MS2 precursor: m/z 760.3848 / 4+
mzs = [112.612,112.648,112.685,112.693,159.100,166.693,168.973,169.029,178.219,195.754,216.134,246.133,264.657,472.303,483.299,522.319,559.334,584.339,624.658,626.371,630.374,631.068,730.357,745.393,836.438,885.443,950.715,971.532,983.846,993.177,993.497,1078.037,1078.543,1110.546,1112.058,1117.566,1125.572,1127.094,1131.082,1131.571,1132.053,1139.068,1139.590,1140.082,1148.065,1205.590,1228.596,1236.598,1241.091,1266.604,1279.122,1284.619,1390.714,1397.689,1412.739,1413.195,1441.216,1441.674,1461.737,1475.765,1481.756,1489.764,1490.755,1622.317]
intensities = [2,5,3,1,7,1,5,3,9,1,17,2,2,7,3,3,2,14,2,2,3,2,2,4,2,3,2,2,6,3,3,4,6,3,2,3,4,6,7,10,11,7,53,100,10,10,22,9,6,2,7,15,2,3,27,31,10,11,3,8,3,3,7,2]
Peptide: TPAPVTDWEGSLPLVFNHC(cam)RDASLISR 0.99
Formula: C134H208N38O41S; Precursor error: +0.7 ppm; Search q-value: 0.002; Neutral mass: 3037.510 Da; Residues whose order the peaks leave open: T1-P2, A3-V5, D7-W8, E9-P13, F16-R20
Assigned peaks: 159.100 is z_1 | 216.134 is c_2 | 246.133 is z_2 | 472.303 is z_4 | 483.299 is c_5 | 559.334 is z_5 | 584.339 is c_6 | 630.374 is z_6 | 730.357 is z_12++ | 745.393 is z_7 | 836.438 is z_14++ | 885.443 is c_8 | 1078.037 is z_19++ | 1078.543 is z_19++ iso1 | 1148.065 is c_20++ | 1205.590 is c_21++ | 1228.596 is z_21++ | 1241.091 is c_22++ | 1279.122 is z_22++ | 1284.619 is c_23++ | 1397.689 is c_25++ | 1441.216 is c_26++ | 1481.756 is c_14

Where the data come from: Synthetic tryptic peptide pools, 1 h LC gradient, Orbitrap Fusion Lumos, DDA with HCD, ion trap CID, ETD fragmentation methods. Experimental condition: run type: standard; material: synthetic tryptic peptide pool. Dissociation method: ETD. Material: synthetic peptides.